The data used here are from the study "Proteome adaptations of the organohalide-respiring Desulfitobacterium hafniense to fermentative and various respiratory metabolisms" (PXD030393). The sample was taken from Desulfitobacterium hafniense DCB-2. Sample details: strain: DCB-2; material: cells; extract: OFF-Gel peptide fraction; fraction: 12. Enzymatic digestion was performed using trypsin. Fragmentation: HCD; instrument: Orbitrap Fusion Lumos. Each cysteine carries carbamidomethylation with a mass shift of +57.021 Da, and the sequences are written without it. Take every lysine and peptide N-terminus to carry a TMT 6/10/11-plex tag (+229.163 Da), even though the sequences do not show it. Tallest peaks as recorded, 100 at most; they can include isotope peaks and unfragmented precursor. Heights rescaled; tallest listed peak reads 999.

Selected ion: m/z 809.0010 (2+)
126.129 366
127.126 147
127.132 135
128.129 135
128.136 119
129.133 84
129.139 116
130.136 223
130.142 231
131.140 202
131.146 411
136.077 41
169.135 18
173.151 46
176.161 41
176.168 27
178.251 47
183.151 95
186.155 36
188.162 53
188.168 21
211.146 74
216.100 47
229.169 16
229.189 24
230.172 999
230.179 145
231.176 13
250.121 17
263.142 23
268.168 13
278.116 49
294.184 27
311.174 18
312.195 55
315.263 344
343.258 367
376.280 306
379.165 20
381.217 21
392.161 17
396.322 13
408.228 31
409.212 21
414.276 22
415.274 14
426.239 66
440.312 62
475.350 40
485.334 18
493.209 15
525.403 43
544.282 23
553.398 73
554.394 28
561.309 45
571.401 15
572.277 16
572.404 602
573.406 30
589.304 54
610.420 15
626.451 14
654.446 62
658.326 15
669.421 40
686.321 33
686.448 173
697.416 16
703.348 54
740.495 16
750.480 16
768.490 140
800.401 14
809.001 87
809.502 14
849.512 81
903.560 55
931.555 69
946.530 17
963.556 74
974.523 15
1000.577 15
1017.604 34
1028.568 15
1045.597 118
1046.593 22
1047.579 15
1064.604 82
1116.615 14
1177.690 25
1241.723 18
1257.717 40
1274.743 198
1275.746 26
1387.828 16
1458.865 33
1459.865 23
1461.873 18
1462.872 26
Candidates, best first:
  LPLTNYNPVK (prob. 0.99)
Formula: C70[13C]8H127N15[15N]2O19
Error: +10.6 ppm
Backbone bonds with an ion: 9 of 9
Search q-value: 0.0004
Protein: Uncharacterized protein (Dhaf_4385, B8FVI8)
Taxon: Desulfitobacterium hafniense
Neutral mass: 1615.987 Da
Order not shown by the fragments: none
Explained peaks:
* 376.280 = y1 +K
* 475.350 = y2 +V
* 572.404 = y3 +P
* 686.448 = y4 +N
* 849.512 = y5 +Y
* 963.556 = y6 +N
* 1064.604 = y7 +T
* 1177.690 = y8 +L
* 1274.743 = y9 +P
* 343.258 = b1 +L
* 440.312 = b2 +P
* 553.398 = b3 +L
* 654.446 = b4 +T
* 768.490 = b5 +N
* 931.555 = b6 +Y
* 1045.597 = b7 +N
* 1241.723 = b9 +PV
* 554.394 = y3-H2O
* 669.421 = y4-NH3
* 946.530 = y6-NH3
* 1047.579 = y7-NH3
* 1257.717 = y9-NH3
* 750.480 = b5-H2O
* 1028.568 = b7-NH3
* 315.263 = a1
* 525.403 = a3
* 626.451 = a4
* 740.495 = a5
* 903.560 = a6
* 1017.604 = a7
* 809.001 = p^2
* 183.151 = internal PL-CO
* 211.146 = internal PL
* 216.100 = internal TN
* 250.121 = internal NY-CO
* 278.116 = internal NY
* 294.184 = internal PLT-H2O
* 311.174 = internal NPV
* 312.195 = internal PLT
* 379.165 = internal TNY
* 392.161 = internal NYN
* 426.239 = internal PLTN
* 493.209 = internal TNYN
* 589.304 = internal PLTNY
* 703.348 = internal PLTNYN
* 136.077 = Imm-Y
* 230.172 = intact tag
* 126.129 = tag reporter
* 127.126 = tag reporter
* 127.132 = tag reporter
* 128.129 = tag reporter
* 128.136 = tag reporter
* 129.133 = tag reporter
* 129.139 = tag reporter
* 130.136 = tag reporter
* 130.142 = tag reporter
* 131.140 = tag reporter
* 131.146 = tag reporter
* 231.176 = intact tag+i
* 573.406 = y3+i
* 809.502 = p^2+i
* 1046.593 = b7+i
* 1275.746 = y9+i